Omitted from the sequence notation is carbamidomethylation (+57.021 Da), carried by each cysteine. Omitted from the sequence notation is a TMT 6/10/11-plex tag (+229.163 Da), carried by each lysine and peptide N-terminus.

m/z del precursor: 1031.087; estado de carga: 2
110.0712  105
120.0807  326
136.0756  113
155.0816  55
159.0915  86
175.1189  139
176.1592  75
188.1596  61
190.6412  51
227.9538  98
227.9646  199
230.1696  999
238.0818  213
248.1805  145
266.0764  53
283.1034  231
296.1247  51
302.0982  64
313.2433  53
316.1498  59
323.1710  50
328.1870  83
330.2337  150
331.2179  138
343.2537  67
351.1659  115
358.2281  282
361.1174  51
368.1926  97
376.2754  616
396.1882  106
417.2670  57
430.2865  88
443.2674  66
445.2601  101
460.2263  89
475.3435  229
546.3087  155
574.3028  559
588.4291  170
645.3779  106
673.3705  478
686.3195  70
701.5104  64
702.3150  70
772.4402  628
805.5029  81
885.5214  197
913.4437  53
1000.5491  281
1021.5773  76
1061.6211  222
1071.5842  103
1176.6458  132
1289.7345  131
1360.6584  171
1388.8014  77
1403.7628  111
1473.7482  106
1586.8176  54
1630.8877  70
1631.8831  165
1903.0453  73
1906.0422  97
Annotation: 230.1696 is tag ion, 316.1498 is internal SEV, 328.1870 is internal EVV, 330.2337 is a_1, 358.2281 is b_1, 361.1174 is internal ACE, 376.2754 is y_1, 417.2670 is a_2, 445.2601 is b_2, 475.3435 is y_2, 546.3087 is a_3, 574.3028 is b_3, 588.4291 is y_3, 645.3779 is a_4, 673.3705 is b_4, 701.5104 is y_4, 772.4402 is b_5, 885.5214 is b_6, 1000.5491 is b_7, 1061.6211 is y_7, 1071.5842 is b_8, 1176.6458 is y_8, 1289.7345 is y_9, 1360.6584 is b_10, 1388.8014 is y_10, 1473.7482 is b_11, 1586.8176 is b_12
Proposed sequence: QSEVVIDACELLVK
Estimated confidence: near certain
PTMs: only the fixed ones | Calculated monoisotopic mass: 2060.1593 Da | Explained intensity: 62% | Protein: E3 SUMO-protein ligase RanBP2 (Nup358, A0A0B4K7J2) | Residues: 94-107 | Stretches of unproven order: C9-E10

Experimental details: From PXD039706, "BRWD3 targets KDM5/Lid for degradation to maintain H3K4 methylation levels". The sample was sourced from Drosophila melanogaster. The sample was digested using trypsin. Setup: Orbitrap Fusion, HCD.